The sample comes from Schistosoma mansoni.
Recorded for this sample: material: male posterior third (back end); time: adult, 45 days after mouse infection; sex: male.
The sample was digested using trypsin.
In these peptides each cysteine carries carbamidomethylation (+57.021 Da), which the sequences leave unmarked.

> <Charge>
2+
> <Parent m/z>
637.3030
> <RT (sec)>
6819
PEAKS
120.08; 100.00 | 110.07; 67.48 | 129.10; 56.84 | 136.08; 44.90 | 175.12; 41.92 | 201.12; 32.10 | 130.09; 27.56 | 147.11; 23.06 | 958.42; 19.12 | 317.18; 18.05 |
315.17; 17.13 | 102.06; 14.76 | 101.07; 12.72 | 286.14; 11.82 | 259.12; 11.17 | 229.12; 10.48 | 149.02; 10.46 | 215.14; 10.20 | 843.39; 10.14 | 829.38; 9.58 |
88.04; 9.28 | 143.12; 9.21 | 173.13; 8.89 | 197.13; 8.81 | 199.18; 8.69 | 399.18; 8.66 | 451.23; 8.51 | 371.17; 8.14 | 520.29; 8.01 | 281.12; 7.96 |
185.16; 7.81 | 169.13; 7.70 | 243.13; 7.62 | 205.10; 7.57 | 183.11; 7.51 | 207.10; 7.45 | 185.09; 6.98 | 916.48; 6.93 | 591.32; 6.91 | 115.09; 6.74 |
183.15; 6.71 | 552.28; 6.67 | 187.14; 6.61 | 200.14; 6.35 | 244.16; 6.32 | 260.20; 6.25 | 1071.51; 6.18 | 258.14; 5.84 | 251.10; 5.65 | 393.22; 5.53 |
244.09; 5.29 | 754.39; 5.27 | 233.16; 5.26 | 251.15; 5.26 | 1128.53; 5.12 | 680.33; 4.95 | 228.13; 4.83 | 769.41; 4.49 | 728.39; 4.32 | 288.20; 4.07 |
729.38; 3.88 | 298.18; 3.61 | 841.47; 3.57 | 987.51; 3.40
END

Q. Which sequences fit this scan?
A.
- TTLESFSDAFR | 99%

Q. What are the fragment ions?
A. {"y1 +R": 175.12, "y3 +AF": 393.22, "y7": 829.38, "y8 +E": 958.42, "y9 +L": 1071.51, "b2-H2O": 185.09, "b3-H2O": 298.18, "immonium D": 88.04, "immonium E": 102.06, "immonium F": 120.08}

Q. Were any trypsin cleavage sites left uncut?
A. There are none.

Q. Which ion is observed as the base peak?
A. The peak at m/z 120.08 is the ion immonium F, which here means the immonium ion of phenylalanine.